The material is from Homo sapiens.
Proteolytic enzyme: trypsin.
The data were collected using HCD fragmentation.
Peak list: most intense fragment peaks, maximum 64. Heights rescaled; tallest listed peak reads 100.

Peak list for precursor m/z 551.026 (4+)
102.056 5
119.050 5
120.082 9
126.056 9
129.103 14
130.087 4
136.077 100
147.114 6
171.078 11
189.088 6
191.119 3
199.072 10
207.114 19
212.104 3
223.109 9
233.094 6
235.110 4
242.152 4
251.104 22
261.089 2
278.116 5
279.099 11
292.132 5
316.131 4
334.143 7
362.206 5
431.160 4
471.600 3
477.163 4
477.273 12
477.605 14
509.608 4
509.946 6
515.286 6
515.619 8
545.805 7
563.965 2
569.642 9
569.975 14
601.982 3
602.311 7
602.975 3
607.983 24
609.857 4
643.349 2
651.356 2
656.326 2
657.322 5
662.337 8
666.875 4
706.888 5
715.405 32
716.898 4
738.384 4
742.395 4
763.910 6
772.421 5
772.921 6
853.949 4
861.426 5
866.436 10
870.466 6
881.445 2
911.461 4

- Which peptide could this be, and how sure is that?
  ESYDYNPNKTNRPFISQK - 99%

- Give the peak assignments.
    102.056 a1
  120.082 Imm-F
  129.103 y1-H2O
  130.087 y1-NH3
  136.077 Imm-Y
  147.114 y1
  189.088 a2
  199.072 b2-H2O
  212.104 internal-NP
  223.109 internal-SY-CO
  233.094 internal-SY-H2O
  251.104 internal-SY
  278.116 internal-YN
  279.099 internal-YD
  362.206 y3
  477.163 b4-H2O
  477.273 y12^3+
  477.605 y12^3+ 13C
  515.286 y13^3+
  515.619 y13^3+ 13C
  545.805 y9^2+
  569.642 y14^3+
  569.975 y14^3+ 13C
  607.983 y15^3+
  609.857 y10^2+
  662.337 y16^3+
  666.875 y11^2+
  706.888 y12-NH3^2+
  715.405 y12^2+
  763.910 y13-NH3^2+
  772.421 y13^2+
  772.921 y13^2+ 13C
  853.949 y14^2+
  911.461 y15^2+

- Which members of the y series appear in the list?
  y1, y3, y9, y10, y11, y12, y13, y14, y15 and y16.

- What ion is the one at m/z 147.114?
  m/z 147.114 is assigned as y1, that is, the last residue (K), charge 1+.

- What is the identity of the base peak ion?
  You are looking at Imm-Y at m/z 136.077, which corresponds to the immonium ion of tyrosine.